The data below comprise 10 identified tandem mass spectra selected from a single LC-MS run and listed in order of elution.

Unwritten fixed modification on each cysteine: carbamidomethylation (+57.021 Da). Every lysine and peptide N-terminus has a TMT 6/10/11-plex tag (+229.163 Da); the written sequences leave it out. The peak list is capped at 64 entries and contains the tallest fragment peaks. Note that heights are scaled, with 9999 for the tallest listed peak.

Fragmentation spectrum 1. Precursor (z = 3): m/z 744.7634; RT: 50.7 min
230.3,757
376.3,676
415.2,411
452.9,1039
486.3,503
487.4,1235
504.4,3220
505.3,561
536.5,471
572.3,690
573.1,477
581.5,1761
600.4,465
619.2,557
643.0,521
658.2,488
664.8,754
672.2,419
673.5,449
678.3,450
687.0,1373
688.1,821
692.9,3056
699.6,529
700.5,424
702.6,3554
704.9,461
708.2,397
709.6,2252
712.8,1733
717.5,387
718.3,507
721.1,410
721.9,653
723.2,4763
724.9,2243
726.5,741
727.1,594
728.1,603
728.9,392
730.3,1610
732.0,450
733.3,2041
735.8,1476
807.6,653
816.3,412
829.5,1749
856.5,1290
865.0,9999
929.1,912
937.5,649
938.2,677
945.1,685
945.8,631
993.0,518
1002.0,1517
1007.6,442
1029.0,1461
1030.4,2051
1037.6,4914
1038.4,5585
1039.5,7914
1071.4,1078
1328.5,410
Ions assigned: {"376.3": "y1 +K", "504.4": "y2 +Q", "619.2": "y3 +D", "452.9": "y5(2+) +RE", "581.5": "y7(2+) +QE", "702.6": "y9(2+) +LE", "829.5": "b3 +IKE", "415.2": "b3(2+)", "1071.4": "b5 +LE", "536.5": "b5(2+)", "600.4": "b6(2+) +Q", "1328.5": "b7 +E", "664.8": "b7(2+)", "807.6": "b9(2+) +RE", "865.0": "b10(2+) +D", "929.1": "b11(2+) +Q", "486.3": "y2-H2O", "487.4": "y2-NH3", "730.3": "y4-H2O", "505.3": "y2+i"}
Top candidate: IKELEQEREDQK (0.99)

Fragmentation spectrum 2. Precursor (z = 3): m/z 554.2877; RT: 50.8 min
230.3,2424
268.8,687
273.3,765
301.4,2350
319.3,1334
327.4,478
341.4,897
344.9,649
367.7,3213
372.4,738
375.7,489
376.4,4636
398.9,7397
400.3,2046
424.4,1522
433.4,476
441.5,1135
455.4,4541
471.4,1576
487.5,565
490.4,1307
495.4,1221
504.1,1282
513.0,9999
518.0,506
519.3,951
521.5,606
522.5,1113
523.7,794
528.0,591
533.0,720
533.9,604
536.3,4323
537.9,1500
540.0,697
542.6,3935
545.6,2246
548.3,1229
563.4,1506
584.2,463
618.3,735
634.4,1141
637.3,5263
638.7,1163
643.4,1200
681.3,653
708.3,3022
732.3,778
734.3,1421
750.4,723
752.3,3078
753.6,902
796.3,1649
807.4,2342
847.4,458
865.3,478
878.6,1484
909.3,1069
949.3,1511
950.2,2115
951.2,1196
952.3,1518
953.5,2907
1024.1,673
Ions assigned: {"376.4": "y1 +K", "536.3": "y2 +C", "268.8": "y2(2+)", "637.3": "y3 +T", "319.3": "y3(2+)", "752.3": "y4 +D", "865.3": "y5 +L", "433.4": "y5(2+)", "495.4": "b2 +HQ", "681.3": "b3 +W", "341.4": "b3(2+)", "796.3": "b4 +D", "398.9": "b4(2+)", "455.4": "b5(2+) +L", "513.0": "b6(2+) +D", "563.4": "b7(2+) +T", "643.4": "b8(2+) +C", "519.3": "y2-NH3", "847.4": "y5-H2O", "424.4": "y5-H2O(2+)", "634.4": "b8-H2O(2+)"}
Top candidate: HQWDLDTCK (0.99)

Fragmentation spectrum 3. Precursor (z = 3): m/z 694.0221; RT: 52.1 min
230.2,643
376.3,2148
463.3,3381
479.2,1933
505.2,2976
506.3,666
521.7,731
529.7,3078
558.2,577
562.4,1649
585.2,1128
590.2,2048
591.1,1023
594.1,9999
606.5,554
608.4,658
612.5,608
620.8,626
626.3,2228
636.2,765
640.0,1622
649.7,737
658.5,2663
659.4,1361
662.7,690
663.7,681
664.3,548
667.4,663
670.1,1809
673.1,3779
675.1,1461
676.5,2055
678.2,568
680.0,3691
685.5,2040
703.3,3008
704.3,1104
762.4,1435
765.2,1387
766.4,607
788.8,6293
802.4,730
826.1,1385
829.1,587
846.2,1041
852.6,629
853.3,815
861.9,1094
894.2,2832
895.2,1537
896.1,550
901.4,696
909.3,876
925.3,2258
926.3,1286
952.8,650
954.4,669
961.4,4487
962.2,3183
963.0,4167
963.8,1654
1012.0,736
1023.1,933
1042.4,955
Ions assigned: {"376.3": "y1 +K", "606.5": "y3 +TE", "703.3": "y4 +P", "802.4": "y5 +V", "901.4": "y6 +V", "529.7": "y7(2+) +R", "594.1": "y8(2+) +E", "658.5": "y9(2+) +E", "846.2": "y12(2+) +DME", "636.2": "b3 +CDM", "765.2": "b4 +E", "894.2": "b5 +E", "590.2": "b7(2+) +ER", "640.0": "b8(2+) +V", "853.3": "b12(2+)", "505.2": "y2 or b2", "788.8": "y11(2+) or b11(2+)", "704.3": "y4+i", "766.4": "b4+i", "895.2": "b5+i"}
Top candidate: CDMEEERVVPTEK (0.99)

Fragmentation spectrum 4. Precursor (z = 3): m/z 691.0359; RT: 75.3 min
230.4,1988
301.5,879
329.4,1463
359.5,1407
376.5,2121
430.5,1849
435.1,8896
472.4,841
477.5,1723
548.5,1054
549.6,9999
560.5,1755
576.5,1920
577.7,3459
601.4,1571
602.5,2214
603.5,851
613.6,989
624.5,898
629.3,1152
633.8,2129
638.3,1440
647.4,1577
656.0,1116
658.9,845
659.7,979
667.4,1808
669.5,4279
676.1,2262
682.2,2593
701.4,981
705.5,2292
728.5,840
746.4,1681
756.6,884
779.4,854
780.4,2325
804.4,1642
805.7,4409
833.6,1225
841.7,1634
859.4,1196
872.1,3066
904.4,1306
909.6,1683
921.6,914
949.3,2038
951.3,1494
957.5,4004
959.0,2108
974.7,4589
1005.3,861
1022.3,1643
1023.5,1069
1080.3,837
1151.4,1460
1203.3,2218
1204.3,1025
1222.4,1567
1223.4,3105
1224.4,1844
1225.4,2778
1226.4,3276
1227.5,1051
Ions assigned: {"435.1": "y8(2+)", "549.6": "y10(2+) +ND", "756.6": "y14(2+)", "805.7": "y15(2+) +V", "841.7": "y16(2+) +A", "560.5": "b3 +CAV", "647.4": "b4 +S", "746.4": "b5 +V", "859.4": "b6 +L", "974.7": "b7 +D", "602.5": "b9(2+) +ND", "872.1": "b14(2+)", "949.3": "b16(2+) +PG", "667.4": "y6-NH3", "780.4": "y7-NH3", "728.5": "b5-H2O"}
Top candidate: CAVSVLDNDALAQRPGR (0.99)

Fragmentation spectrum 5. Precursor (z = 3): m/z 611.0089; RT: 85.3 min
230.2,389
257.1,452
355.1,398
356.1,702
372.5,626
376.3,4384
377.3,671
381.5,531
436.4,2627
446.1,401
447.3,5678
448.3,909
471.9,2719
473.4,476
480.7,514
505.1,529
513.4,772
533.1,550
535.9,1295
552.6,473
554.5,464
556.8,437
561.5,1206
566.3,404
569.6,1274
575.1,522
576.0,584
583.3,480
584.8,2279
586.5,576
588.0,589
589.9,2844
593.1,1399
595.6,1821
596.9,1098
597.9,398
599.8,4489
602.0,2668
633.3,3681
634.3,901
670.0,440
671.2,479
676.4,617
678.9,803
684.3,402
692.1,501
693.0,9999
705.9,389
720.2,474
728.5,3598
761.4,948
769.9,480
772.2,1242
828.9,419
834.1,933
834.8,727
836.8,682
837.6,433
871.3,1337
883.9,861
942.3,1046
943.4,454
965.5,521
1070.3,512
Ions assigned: {"376.3": "y1 +K", "447.3": "y2 +A", "633.3": "y3 +W", "761.4": "y4 +Q", "480.7": "y6(2+) +AQ", "772.2": "b5", "871.3": "b6 +V", "436.4": "b6(2+)", "942.3": "b7 +A", "471.9": "b7(2+)", "535.9": "b8(2+) +Q", "599.8": "b9(2+) +Q", "693.0": "b10(2+) +W", "728.5": "b11(2+) +A", "678.9": "y10-H2O(2+)", "377.3": "y1+i", "448.3": "y2+i", "634.3": "y3+i", "943.4": "b7+i"}
Top candidate: QVDAEVAQQWAK (0.99)

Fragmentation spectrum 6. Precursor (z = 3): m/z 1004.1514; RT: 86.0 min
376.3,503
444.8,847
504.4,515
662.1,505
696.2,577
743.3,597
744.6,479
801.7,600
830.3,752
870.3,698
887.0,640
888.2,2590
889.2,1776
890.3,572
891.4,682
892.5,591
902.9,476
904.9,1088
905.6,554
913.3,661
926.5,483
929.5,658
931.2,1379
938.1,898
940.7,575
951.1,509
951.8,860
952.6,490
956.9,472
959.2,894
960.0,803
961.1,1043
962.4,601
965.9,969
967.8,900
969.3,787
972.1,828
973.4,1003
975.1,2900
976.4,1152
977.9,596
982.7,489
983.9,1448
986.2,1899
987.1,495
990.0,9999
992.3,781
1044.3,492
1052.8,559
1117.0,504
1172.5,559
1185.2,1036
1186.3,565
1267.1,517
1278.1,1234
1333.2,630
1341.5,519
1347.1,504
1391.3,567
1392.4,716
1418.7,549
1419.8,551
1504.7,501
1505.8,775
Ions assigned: {"662.1": "y4", "888.2": "y6 +PE", "444.8": "y6(2+)", "982.7": "y16(2+)", "830.3": "b6", "959.2": "b7 +E", "1391.3": "b11", "931.2": "b15(2+)", "870.3": "y6-H2O", "1044.3": "y8-H2O", "965.9": "b16-H2O(2+)", "1052.8": "b18-H2O(2+)", "975.1": "y7 or b16(2+)", "889.2": "y6+i"}
Top candidate: GLNTSQESDDDILDESSSPEGTQK (0.90)

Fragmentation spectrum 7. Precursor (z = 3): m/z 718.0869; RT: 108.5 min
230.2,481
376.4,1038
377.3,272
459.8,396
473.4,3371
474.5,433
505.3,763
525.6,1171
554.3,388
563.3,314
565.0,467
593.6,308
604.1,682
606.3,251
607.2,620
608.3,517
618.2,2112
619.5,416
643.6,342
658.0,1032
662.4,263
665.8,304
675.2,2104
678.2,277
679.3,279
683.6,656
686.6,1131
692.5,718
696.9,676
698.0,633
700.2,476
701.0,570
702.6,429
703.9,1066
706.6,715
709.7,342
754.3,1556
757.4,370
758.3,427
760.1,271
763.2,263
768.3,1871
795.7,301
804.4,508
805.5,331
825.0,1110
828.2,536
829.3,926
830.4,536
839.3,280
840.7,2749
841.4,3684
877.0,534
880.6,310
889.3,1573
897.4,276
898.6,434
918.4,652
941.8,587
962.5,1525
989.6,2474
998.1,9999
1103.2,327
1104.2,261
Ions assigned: {"376.4": "y1 +K", "505.3": "y2 +E", "804.4": "y4 +WL", "918.4": "y5 +N", "877.0": "y10(2+)", "563.3": "b3 +GLY", "525.6": "b5(2+) +KE", "675.2": "b8(2+) +GQN", "768.3": "b9(2+) +W", "889.3": "b11(2+) +LE", "618.2": "y3 or b7(2+)", "377.3": "y1+i", "805.5": "y4+i"}
Top candidate: GLYKEGQNWLEK (0.99)

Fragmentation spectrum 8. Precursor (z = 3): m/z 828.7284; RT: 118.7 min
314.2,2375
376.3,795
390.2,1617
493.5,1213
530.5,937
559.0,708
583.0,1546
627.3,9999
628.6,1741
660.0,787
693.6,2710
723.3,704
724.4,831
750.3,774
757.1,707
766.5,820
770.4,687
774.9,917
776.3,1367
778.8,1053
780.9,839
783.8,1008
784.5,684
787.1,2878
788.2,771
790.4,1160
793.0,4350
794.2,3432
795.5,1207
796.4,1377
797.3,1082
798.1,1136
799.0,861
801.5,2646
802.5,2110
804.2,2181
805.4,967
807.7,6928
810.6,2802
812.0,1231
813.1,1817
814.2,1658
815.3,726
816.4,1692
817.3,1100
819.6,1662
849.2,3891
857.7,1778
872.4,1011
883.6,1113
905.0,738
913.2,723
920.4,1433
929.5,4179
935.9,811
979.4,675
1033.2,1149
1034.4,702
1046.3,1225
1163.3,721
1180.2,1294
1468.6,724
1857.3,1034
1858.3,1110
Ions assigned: {"376.3": "y1 +K", "627.3": "y4 +PPG", "314.2": "y4(2+)", "787.1": "y5 +C", "790.4": "y12(2+)", "390.2": "b1 +C", "804.2": "b5", "1033.2": "b8 +TGA", "1180.2": "b9 +F", "793.0": "b12(2+) +CED", "849.2": "b13(2+) +L", "929.5": "b14(2+) +C", "770.4": "y5-NH3", "913.2": "y14-H2O(2+)", "783.8": "b12-H2O(2+)", "920.4": "b14-H2O(2+)", "776.3": "a5", "788.2": "y5+i", "805.4": "b5+i"}
Top candidate: CPPGYTGAFCEDLCPPGK (0.99)

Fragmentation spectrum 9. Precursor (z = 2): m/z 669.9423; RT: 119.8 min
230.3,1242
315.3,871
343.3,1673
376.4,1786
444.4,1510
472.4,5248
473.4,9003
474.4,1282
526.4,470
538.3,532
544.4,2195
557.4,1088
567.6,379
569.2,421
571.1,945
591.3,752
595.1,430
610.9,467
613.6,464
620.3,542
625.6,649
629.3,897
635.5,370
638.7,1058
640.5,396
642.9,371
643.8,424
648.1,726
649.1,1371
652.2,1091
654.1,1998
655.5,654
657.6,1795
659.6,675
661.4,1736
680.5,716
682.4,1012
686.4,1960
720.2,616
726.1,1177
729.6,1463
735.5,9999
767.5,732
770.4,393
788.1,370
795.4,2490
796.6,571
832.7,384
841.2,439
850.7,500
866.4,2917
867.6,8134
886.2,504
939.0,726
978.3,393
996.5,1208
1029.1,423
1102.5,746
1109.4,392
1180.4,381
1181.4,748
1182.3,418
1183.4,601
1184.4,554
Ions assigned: {"376.4": "y1 +K", "473.4": "y2 +P", "544.4": "y3 +A", "657.6": "y4 +L", "867.6": "y6 +PL", "996.5": "y7 +E", "343.3": "b1 +L", "472.4": "b2 +E", "569.2": "b3 +P", "682.4": "b4 +L", "795.4": "b5 +L", "866.4": "b6 +A", "526.4": "y3-H2O", "640.5": "y4-NH3", "850.7": "y6-NH3", "315.3": "a1", "444.4": "a2", "767.5": "a5", "474.4": "y2+i", "796.6": "b5+i"}
Top candidate: LEPLLAPK (0.99)

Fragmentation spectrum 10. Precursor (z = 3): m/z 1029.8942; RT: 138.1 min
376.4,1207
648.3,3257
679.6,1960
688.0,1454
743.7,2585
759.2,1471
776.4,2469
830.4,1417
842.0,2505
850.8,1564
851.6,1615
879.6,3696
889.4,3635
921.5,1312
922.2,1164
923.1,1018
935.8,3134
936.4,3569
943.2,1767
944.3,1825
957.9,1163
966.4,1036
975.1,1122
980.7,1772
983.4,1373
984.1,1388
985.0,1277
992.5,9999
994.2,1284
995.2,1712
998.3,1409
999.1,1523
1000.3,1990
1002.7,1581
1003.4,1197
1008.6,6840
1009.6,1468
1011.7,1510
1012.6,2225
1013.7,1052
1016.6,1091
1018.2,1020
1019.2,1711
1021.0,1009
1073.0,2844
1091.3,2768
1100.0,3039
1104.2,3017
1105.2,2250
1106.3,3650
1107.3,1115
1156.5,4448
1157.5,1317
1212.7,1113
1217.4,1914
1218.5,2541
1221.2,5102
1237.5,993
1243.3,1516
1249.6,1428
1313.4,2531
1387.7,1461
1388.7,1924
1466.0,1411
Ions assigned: {"648.3": "y4", "776.4": "y5 +Q", "889.4": "y6 +L", "1104.2": "y8 +SQ", "1217.4": "y9 +L", "1387.7": "y11 +GL", "1073.0": "y17(2+)", "1237.5": "y20(2+) +SQL", "830.4": "b6", "943.2": "b7 +L", "1106.3": "b8 +Y", "1243.3": "b9 +H", "850.8": "b13(2+)", "879.6": "b14(2+) +G", "936.4": "b15(2+) +L", "992.5": "b16(2+) +L", "1100.0": "b18(2+) +SQ", "1156.5": "b19(2+) +L", "759.2": "y5-NH3", "1105.2": "y8+i", "1107.3": "b8+i"}
Top candidate: SQGLSQLYHNQSQGLLSQLQGQSK (0.99)

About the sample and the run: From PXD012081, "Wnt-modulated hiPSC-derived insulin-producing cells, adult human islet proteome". Sample from Homo sapiens. The sample: run type: fraction series; material: hiPSC-derived pancreatic endocrine cells and adult pancreatic islets (mixed in TMT pool); extract: basic pH reversed-phase peptide fraction. Enzymatic digestion was performed using trypsin. The mass spectrometer used was Orbitrap Fusion, with CID as the fragmentation method. Fragment masses are of low resolution, good to about 0.5 m/z.